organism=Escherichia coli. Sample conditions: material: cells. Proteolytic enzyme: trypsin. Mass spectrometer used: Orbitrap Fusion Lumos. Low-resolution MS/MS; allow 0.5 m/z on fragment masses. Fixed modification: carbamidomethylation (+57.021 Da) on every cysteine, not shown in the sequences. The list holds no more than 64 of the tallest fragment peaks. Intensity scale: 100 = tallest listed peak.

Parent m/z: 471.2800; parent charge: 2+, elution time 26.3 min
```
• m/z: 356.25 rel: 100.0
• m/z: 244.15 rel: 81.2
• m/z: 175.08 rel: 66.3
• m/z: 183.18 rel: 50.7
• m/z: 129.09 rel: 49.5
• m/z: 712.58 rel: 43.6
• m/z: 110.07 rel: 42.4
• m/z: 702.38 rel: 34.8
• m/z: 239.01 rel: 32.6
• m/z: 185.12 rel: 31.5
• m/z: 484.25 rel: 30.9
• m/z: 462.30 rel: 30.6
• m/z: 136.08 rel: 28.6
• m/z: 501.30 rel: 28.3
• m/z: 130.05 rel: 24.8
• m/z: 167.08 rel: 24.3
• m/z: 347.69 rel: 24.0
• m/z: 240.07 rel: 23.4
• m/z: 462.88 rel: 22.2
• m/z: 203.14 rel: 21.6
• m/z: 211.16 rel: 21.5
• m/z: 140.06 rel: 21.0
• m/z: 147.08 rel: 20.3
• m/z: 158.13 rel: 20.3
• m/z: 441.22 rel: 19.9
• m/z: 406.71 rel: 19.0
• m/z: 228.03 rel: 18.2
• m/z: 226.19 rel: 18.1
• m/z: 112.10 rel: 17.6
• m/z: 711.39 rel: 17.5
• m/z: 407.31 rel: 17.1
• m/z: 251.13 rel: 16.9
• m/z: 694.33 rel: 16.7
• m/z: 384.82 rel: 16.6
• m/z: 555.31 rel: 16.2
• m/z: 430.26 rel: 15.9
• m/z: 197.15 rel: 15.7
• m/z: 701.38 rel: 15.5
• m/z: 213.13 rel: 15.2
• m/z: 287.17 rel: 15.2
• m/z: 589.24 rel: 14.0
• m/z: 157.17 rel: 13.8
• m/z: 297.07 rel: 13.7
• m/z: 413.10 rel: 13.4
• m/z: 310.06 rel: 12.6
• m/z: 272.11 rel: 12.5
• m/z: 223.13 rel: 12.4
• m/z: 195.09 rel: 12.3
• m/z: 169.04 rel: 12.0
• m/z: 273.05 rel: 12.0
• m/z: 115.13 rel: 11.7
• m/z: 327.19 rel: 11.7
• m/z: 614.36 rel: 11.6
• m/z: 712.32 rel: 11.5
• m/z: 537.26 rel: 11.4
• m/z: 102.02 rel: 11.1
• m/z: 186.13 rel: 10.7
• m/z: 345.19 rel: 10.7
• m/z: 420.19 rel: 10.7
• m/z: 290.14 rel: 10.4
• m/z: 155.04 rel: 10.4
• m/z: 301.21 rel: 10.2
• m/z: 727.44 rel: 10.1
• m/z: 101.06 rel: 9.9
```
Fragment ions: 356.25 y6++; 175.08 y1; 462.30 precursor-H2O++; 501.30 y4; 203.14 a2; 441.22 b4; 711.39 y6; 430.26 y3; 213.13 b2-H2O; 310.06 b3-H2O; 614.36 y5; 102.02 a1
Interpretation: ETPIAVRR (firm)
Modified residues: none
Theoretical neutral mass: 940.5454 Da
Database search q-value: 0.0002
Species: Escherichia coli
Observed mass: 940.545 Da
Stretches of unproven order: E1-T2, V6-R7